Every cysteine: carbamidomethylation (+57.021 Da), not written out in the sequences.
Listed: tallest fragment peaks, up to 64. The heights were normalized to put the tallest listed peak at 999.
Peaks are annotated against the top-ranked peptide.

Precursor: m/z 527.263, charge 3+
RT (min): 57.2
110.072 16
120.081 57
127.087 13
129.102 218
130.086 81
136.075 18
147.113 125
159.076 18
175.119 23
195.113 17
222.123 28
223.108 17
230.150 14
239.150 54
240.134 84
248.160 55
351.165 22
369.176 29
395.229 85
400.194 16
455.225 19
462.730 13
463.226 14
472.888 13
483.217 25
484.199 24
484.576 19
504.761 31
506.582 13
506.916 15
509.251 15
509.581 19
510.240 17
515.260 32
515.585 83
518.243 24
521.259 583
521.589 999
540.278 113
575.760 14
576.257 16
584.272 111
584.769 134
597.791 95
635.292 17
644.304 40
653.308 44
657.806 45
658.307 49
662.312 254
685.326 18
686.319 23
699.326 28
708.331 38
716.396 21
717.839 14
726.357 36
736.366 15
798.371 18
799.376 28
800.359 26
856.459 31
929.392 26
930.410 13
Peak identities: 147.11 [y1], 248.16 [y2], 395.23 [y3], 455.23 [y7 2+], 504.76 [y8 2+], 540.28 [y9 2+], 597.79 [y10 2+], 662.31 [y11 2+], 726.36 [y12 2+], 484.58 [y12 3+], 129.10 [y1-H2O], 130.09 [y1-NH3], 230.15 [y2-H2O], 653.31 [y11-H2O 2+], 239.15 [b2-H2O], 240.13 [b2-NH3], 120.08 [b2-H2O 2+], 369.18 [b3-NH3], 483.22 [b4-H2O], 484.20 [b4-NH3], 462.73 [b8-H2O 2+], 463.23 [b8-NH3 2+], 584.27 [b10-H2O 2+], 584.77 [b10-NH3 2+], 657.81 [b11-H2O 2+], 708.33 [b12-H2O 2+], 521.26 [prec-H2O 3+], 521.59 [prec-NH3 3+], 400.19 [int RDQ], 658.31 [b11-H2O 2+ iso1]
Sequence: QKEDAVRDQDFTK, near certain
Elemental formula: C66H106N20O25; Monoisotopic mass: 1578.7638 Da; Share of listed intensity explained: 82%; Bonds covered: 9 of 12; Observed mass: 1578.767 Da

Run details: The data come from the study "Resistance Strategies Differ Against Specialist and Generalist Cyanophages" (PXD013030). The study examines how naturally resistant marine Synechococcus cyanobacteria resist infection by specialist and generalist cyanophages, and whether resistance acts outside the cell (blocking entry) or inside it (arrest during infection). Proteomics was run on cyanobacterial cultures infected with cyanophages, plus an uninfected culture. Sample details: organism: Synechococcus; treatment: cyanophage infection. Proteolysis: trypsin. Data were collected with HCD fragmentation on Q Exactive.